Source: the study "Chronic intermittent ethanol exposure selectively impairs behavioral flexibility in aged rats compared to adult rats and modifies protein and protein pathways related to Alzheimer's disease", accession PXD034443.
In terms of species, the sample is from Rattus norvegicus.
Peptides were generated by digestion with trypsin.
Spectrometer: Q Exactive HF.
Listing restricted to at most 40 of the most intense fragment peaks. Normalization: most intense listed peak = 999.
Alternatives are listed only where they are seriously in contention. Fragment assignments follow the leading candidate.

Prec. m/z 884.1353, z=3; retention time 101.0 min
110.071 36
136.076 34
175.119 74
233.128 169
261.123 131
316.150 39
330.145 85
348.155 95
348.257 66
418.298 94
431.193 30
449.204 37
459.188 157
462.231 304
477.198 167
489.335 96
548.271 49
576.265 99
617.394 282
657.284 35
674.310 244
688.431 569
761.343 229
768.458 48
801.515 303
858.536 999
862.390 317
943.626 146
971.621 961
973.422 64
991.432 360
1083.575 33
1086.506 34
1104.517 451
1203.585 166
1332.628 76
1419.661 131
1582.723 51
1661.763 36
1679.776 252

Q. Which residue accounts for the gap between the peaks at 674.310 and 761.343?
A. Measured gap 87.033 versus residue mass 87.032: a match to serine (S).

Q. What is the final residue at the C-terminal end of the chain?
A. The residue is arginine (R).

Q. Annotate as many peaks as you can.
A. {"b6": 858.54, "b7": 971.62, "b4": 688.43, "y10": 1104.52, "y9": 991.43, "y8": 862.39, "y4": 462.23, "b5": 801.52, "b3": 617.39, "y15": 1679.78, "y6": 674.31, "y7": 761.34, "int. PY-28": 233.13, "int. PYSE": 477.20, "y11": 1203.59, "a7": 943.63, "int. PY": 261.12, "y13": 1419.66, "int. PYSEV": 576.27, "b2": 489.34, "int. PYS": 348.16, "b1": 418.30, "int. PYS-18": 330.15, "y12": 1332.63, "y1": 175.12, "y9-18": 973.42, "y14": 1582.72, "int. SEV": 316.15, "y15-18": 1661.76, "y6-17": 657.28, "y10-18": 1086.51, "imm Y": 136.08}

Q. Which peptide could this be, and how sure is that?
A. [TMTpro]-LAQALGLPYSEVIETSPDGTER (99%)